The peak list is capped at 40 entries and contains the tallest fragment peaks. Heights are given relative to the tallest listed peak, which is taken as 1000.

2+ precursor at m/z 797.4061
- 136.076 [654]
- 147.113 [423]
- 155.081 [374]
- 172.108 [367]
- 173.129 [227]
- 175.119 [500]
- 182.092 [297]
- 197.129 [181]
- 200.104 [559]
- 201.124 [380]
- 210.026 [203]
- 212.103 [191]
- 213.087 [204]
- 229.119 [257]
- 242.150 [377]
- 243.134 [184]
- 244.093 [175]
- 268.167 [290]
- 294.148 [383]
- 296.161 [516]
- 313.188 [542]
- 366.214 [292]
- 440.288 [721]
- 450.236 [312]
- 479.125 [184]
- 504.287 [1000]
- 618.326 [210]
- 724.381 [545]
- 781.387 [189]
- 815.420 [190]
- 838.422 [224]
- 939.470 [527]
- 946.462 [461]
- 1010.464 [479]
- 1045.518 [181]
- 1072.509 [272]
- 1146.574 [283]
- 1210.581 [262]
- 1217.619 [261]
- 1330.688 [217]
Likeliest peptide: QALATVNDYNPLM[+15.9949]K
Match confidence: very strong, 99%
Modifications: oxidation on M13
Theoretical neutral mass: 1592.7868 Da
Explained intensity: 64%
Cleavages seen: 9 of 13
Order not fixed by the main ion series: Q1-A2, T5-V6, N7-D8, P11-L12
Peaks accounted for:
136.08 → imm(Y)
147.11 → y1
172.11 → a2
173.13 → TV-28 internal
182.09 → b2-18
200.10 → b2
201.12 → TV internal
212.10 → NP internal
294.15 → y2
296.16 → b3-17
313.19 → b3
366.21 → b4-18
440.29 → y4-64
504.29 → y4
618.33 → y5
781.39 → y6
946.46 → y8-64
1010.46 → y8
1072.51 → b10-18
1146.57 → y10-64
1210.58 → y10
1217.62 → y11-64

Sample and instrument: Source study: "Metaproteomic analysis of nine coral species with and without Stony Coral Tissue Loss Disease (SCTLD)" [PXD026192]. Sample conditions: organism: Pseudodiploria strigosa; material: coral nubbin (tissue with skeleton). Digested with trypsin. Measurements were performed with Orbitrap Fusion Lumos as the instrument.